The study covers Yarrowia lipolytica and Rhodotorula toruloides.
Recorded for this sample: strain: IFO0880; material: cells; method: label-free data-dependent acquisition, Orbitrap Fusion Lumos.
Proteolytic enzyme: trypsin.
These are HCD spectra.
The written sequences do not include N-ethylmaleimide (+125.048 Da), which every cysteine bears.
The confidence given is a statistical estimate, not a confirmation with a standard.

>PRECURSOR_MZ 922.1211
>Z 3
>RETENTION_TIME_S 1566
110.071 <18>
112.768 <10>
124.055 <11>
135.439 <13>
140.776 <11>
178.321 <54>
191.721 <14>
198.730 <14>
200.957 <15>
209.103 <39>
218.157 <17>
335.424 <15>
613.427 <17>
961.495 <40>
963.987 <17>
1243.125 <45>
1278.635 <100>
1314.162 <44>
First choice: HAAGGYASQPGSAPSSRPTSPAAVQQQR, 0.60
Precursor neutral mass: 2763.341 Da
Fragment ions:
m/z 110.071: imm H
m/z 209.103: b2+
m/z 961.495: y19++
m/z 1243.125: y25++
m/z 1278.635: y26++
m/z 1314.162: y27++